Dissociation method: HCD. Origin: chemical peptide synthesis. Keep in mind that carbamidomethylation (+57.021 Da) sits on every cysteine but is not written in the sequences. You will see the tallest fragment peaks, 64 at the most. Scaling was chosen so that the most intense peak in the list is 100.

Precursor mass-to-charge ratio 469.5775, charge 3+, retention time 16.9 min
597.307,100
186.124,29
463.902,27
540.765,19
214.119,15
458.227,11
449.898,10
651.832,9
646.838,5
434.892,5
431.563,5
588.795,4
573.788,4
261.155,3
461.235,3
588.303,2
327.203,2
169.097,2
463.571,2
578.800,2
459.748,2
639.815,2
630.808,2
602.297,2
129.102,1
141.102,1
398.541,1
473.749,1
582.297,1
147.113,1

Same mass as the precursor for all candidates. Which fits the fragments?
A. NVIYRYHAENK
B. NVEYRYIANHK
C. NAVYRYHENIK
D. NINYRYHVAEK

A
Count the b and y ions that match: 11 for A, 5 for B, 3 for C and 3 for D.

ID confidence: 0.99
Fragment matches: 597.307 y9^2+, 186.124 a2, 463.902 precursor-17^3+, 540.765 y8^2+, 214.119 b2, 646.838 y10^2+, 431.563 y10^3+, 588.795 y9-17^2+, 573.788 b9^2+, 261.155 y2, 461.235 y4, 588.303 y9-18^2+, 327.203 b3, 463.571 precursor-18^3+, 630.808 b10^2+, 129.102 y1-18, 398.541 y9^3+, 473.749 b7^2+, 147.113 y1